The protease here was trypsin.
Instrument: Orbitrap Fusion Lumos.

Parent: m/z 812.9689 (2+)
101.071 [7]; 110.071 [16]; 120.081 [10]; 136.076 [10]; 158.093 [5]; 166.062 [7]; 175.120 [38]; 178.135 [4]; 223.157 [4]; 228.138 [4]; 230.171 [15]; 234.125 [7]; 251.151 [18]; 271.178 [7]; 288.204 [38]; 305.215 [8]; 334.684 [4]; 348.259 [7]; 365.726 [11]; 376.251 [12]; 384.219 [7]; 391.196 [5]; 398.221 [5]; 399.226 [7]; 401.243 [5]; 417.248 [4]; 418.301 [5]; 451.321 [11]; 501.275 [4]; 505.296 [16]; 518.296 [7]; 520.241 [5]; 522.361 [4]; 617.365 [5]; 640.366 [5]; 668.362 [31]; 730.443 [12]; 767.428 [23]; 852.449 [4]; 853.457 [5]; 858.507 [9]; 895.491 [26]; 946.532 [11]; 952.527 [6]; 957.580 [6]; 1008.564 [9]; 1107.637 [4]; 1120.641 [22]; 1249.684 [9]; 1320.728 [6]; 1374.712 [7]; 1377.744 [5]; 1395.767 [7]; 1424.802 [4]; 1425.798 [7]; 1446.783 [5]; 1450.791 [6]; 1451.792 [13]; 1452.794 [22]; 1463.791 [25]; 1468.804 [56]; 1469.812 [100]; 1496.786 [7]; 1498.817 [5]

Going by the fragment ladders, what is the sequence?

In neutral form, the 2+ precursor at m/z 812.9689 has a mass of 1623.923 Da.

For the y series, read from the C-terminus and start from water plus a proton (19.018):
y1 175.120: +156.102 = R
y2 288.204: +113.084 = L/I
y3 417.248: +129.044 = E
y4 518.296: +101.048 = T
y5 617.365: +99.069 = V
y6 730.443: +113.078 = L/I
y7 858.507: +128.064 = Q
y8 957.580: +99.073 = V
y9 1120.641: +163.061 = Y
y10 1249.684: +129.043 = E
Delta mass, final y ion to intact peptide (MH+): 375.25 = A with the terminal +304.21

Here is the b series, read from the N-terminus and starting from a proton (1.007):
b1 376.251: +375.244 = A with the terminal +304.21
b2 505.296: +129.045 = E
b3 668.362: +163.066 = Y
b4 767.428: +99.066 = V
b5 895.491: +128.063 = Q
b6 1008.564: +113.073 = L/I
b7 1107.637: +99.073 = V

The peptide [TMTpro]-AEYVQLVTELR is the match, with a theoretical mass of 1623.916 Da. Caveat: nothing in these steps tells L from I.

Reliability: confident, 99%
Fragment assignments: 101.071 immonium Q; 136.076 immonium Y; 158.093 y1-NH3; 175.120 y1; 271.178 y2-NH3; 288.204 y2; 305.215 tag ion; 348.259 a1; 365.726 y6++; 376.251 b1; 417.248 y3; 505.296 b2; 518.296 y4; 520.241 internal EYVQ; 617.365 y5; 640.366 a3; 668.362 b3; 730.443 y6; 767.428 b4; 858.507 y7; 895.491 b5; 957.580 y8; 1008.564 b6; 1107.637 b7; 1120.641 y9; 1249.684 y10